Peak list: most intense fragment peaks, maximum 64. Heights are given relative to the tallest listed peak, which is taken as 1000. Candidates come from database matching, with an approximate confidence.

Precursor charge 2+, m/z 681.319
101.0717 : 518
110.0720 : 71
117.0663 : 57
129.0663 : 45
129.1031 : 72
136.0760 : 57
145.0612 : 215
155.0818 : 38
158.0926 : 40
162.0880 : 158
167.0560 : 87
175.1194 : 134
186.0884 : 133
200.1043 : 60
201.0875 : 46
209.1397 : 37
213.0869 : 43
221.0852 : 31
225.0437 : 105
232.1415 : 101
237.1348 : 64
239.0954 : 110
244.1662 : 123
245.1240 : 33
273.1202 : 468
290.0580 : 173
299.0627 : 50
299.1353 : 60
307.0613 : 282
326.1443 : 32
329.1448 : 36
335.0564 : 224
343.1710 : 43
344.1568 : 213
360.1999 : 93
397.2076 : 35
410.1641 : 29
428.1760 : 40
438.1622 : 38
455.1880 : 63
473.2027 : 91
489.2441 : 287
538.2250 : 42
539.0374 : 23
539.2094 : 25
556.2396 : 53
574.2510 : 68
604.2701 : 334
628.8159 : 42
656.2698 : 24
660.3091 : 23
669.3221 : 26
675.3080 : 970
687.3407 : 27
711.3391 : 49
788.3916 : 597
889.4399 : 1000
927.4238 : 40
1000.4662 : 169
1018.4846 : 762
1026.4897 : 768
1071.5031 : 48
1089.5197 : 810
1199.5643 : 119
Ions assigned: [(175.12, "y1"), (232.14, "y2"), (360.20, "y3"), (489.24, "y4"), (604.27, "y5"), (675.31, "y6"), (788.39, "y7"), (889.44, "y8"), (1018.48, "y9"), (1089.52, "y10"), (145.06, "b2"), (273.12, "b3"), (344.16, "b4"), (473.20, "b5"), (574.25, "b6"), (158.09, "y1-NH3"), (343.17, "y3-NH3"), (1000.47, "y9-H2O"), (1071.50, "y10-H2O"), (1199.56, "y11-H2O"), (326.14, "b4-H2O"), (455.19, "b5-H2O"), (556.24, "b6-H2O"), (669.32, "b7-H2O"), (117.07, "a2"), (245.12, "a3"), (186.09, "int GQ"), (200.10, "int QA"), (201.09, "int AE"), (329.14, "int QAE"), (101.07, "immonium Q")]
Best candidate: SGQAETLADEQGR, probability 0.99
Modifications: none
Elemental formula: C53H88N18O24
Theoretical neutral mass: 1360.6219 Da
Explained intensity: 72%
Cleavages seen: 11 of 12
Order taken from the database: S1-G2

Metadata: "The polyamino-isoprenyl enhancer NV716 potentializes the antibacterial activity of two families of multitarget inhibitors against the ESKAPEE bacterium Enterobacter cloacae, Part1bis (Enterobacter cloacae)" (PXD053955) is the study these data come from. The sample was sourced from Enterobacter cloacae. Recorded for this sample: strain: ATCC 23355; material: cell lysate; extract: streptavidin enrichment of click-labelled proteins. Peptides were produced with trypsin as the protease. Acquired on Q Exactive Plus. The software merged each recognised isotope cluster into one peak at charge 1.